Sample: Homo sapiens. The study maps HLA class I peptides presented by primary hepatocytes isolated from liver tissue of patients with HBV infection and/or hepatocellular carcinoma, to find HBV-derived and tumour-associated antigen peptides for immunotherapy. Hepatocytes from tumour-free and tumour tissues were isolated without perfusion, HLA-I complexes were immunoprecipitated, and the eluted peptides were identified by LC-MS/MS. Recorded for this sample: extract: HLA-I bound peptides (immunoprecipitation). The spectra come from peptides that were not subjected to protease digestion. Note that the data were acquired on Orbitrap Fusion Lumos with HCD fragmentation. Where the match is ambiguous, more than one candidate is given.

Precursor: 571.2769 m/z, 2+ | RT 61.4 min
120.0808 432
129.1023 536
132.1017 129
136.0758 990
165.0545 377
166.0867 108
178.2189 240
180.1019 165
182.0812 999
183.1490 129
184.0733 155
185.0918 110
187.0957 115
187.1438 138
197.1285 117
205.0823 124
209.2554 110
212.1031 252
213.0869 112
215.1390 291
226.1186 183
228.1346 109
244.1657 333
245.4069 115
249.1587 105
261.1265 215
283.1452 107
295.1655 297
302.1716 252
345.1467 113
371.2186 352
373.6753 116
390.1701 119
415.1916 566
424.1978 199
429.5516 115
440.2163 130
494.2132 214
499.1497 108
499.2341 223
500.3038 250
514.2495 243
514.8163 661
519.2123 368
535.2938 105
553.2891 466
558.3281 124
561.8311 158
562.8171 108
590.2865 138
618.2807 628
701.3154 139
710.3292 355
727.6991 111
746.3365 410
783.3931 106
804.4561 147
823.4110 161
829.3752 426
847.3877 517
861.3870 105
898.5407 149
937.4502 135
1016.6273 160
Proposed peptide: LM(ox)EEVQTLY
Assignment confidence: 99%
Modified residues: oxidation on M2 | Elemental formula: C50H80N10O18S | Error: +1.7 ppm | Explained intensity: 34% | Protein match: Influenza virus NS1A-binding protein (IVNS1ABP, Q9Y6Y0) | Protein positions: 216-224 | Organism: Homo sapiens | Observed mass: 1140.539 Da
Peak labels:
- Y immonium, 136.0758
- y1, 182.0812
- b2-CH4SO, 197.1285
- b2, 261.1265
- y2, 295.1655
- b3, 390.1701
- b4, 519.2123
- a5, 590.2865
- b5, 618.2807
- b6, 746.3365
- b7-CH4SO, 783.3931
- b7-H2O, 829.3752
- b7, 847.3877